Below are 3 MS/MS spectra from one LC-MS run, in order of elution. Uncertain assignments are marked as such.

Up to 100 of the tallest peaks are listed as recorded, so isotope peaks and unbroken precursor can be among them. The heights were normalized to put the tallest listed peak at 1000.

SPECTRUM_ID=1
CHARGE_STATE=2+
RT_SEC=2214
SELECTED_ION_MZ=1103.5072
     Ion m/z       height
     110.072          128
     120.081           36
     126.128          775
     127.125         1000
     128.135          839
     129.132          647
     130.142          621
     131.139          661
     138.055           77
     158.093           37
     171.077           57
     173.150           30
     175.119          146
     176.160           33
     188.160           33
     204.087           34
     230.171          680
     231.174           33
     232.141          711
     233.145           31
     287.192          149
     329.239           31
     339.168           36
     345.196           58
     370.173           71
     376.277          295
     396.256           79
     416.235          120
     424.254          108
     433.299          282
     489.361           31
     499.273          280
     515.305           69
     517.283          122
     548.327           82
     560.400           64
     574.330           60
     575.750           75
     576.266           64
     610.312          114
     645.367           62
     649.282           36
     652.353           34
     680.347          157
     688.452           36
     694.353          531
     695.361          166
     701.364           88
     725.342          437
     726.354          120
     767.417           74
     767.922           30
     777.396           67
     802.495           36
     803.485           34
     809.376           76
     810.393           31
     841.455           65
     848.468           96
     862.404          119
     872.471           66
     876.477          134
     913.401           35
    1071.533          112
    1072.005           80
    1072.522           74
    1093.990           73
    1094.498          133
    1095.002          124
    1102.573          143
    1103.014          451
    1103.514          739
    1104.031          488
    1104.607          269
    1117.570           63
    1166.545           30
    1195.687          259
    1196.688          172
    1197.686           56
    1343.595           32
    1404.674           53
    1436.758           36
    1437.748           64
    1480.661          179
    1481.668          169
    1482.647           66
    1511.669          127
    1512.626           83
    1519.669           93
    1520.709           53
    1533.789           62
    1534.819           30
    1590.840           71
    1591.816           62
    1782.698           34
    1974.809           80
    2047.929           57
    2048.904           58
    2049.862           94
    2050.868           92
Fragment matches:
mz,ion
175.119,y1+ +R
232.141,y2+ +G
694.353,y6+
809.376,y7+ +D
1343.595,y11+
1480.661,y12+ +H
287.192,b1+ +(tmt)-G
424.254,b2+ +H
610.312,b4+ +GE
725.342,b5+ +D
862.404,b6+ +H
575.750,b8++ +C(cam)Q
649.282,b9++ +F
1511.669,b11+ +VD
158.093,y1-NH3+
1166.545,y10-NH3+
396.256,a2+
1093.990,p-H2O++
1094.498,p-NH3++
110.072,Imm-H
120.081,Imm-F
230.171,cleaved tag
126.128,tag reporter
127.125,tag reporter
128.135,tag reporter
129.132,tag reporter
130.142,tag reporter
131.139,tag reporter
231.174,cleaved tag M+1
233.145,y2+ M+1
695.361,y6+ M+1
1095.002,p-NH3++ M+1
1481.668,y12+ M+1
Best candidate: (tmt)-GHGEDHC(cam)QFVDSFLDGR with an M+1 precursor
Assignment confidence: near certain, 99%
Monoisotopic mass: 2203.9908 Da
Intensity explained: 56%
Residues the ladder does not order: G3-E4, C7-Q8, S12-D15

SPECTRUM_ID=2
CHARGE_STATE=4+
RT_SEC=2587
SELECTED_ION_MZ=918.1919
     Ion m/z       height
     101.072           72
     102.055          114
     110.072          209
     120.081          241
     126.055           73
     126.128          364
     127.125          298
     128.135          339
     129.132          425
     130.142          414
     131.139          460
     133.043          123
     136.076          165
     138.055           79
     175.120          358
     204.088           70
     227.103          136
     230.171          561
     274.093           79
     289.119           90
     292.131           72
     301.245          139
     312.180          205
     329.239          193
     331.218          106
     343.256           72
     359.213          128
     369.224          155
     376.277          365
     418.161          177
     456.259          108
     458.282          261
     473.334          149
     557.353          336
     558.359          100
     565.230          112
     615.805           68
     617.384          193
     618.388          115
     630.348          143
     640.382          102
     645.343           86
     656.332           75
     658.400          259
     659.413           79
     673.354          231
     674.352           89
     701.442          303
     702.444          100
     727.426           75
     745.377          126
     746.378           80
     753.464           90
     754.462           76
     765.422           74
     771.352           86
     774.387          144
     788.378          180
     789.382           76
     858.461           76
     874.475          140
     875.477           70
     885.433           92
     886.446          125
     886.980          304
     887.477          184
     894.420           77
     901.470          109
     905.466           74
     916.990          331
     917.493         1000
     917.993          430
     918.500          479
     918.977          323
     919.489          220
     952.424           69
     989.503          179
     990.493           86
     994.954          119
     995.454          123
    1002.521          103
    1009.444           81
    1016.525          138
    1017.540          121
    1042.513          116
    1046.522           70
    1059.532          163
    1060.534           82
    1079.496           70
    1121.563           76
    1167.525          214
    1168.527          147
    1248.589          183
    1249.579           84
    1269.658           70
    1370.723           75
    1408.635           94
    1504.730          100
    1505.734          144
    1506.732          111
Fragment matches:
mz,ion
175.120,y1+ +R
312.180,y2+ +H
765.422,y14++
359.213,b1+ +(tmt)-E
458.282,b2+ +V
557.353,b3+ +V
658.400,b4+ +T
874.475,b6+ +SE
989.503,b7+ +D
1046.522,b8+ +G
1248.589,b10+ +SD
1121.563,y21-NH3++
640.382,b4-H2O+
727.426,b5-H2O+
331.218,a1+
102.055,Imm-E
110.072,Imm-H
120.081,Imm-F
133.043,Imm-C(cam)
230.171,cleaved tag
126.128,tag reporter
127.125,tag reporter
128.135,tag reporter
129.132,tag reporter
130.142,tag reporter
131.139,tag reporter
558.359,b3+ M+1
875.477,b6+ M+1
Best candidate: (tmt)-EVVTSEDGSDC(cam)PEAM(ox)DLGTLSGIGTLDGFRHR with an M+3 precursor
Assignment confidence: likely, 65%
Lower-ranked matches: (tmt)-EVVTSEDGSDC(cam)P(ox)EAMDLGTLSGIGTLDGFRHR with an M+3 precursor (long shot, 25%)
Too few site-determining ions to place the modification firmly.

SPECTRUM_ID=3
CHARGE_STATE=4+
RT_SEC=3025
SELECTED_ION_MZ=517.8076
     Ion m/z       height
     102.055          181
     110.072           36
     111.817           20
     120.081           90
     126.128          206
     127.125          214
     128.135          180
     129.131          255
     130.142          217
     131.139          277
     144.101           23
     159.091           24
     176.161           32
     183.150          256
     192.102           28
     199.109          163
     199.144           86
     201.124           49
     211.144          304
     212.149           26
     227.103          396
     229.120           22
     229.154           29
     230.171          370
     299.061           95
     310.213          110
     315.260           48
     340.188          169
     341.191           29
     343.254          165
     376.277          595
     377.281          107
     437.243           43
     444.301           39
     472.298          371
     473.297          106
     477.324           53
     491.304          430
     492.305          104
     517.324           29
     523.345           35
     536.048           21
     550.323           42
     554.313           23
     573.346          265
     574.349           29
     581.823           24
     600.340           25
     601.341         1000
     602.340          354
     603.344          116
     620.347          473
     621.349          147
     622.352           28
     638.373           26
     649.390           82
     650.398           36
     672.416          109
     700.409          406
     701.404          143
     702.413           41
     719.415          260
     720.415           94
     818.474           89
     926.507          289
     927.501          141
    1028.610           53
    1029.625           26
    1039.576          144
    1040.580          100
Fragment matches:
mz,ion
376.277,y1+ +K(tmt)
491.304,y2+ +D
620.347,y3+ +E
719.415,y4+ +V
343.254,b1+ +(tmt)-I
472.298,b2+ +E
601.341,b3+ +E
700.409,b4+ +V
926.507,b6+ +PE
602.340,y3-H2O+
701.404,y4-H2O+
315.260,a1+
444.301,a2+
573.346,a3+
672.416,a4+
183.150,LP-CO internal
199.109,PE-CO internal
199.144,VV internal
201.124,EV-CO internal
211.144,LP internal
227.103,PE internal
229.120,EV internal
310.213,PLV internal
340.188,PEL internal
437.243,PELP internal
550.323,PELPL internal
649.390,PELPLV internal
102.055,Imm-E
230.171,cleaved tag
126.128,tag reporter
127.125,tag reporter
128.135,tag reporter
129.131,tag reporter
130.142,tag reporter
131.139,tag reporter
212.149,LP internal M+1
341.191,PEL internal M+1
377.281,y1+ M+1
473.297,b2+ M+1
492.305,y2+ M+1
574.349,a3+ M+1
603.344,y3-H2O+ M+1
621.349,y3+ M+1
622.352,y3+ M+2
650.398,PELPLV internal M+1
702.413,y4-H2O+ M+1
720.415,y4+ M+1
Best candidate: (tmt)-IEEVPELPLVVEDK(tmt) with an M+1 precursor
Assignment confidence: near certain, 99%
Monoisotopic mass: 2066.1917 Da
Intensity explained: 89%
Residues the ladder does not order: P5-E6, L7-V10

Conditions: The sample was prepared from Homo sapiens. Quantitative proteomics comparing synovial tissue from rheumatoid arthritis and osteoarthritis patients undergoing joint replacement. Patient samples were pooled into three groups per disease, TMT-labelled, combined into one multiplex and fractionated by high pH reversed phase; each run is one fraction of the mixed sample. Experimental condition: run type: fraction series; material: synovial tissue; mixed groups: rheumatoid arthritis pools and osteoarthritis pools; extract: high pH reversed-phase peptide fraction. The peptides come from proteins digested with trypsin. Setup: Q Exactive, HCD.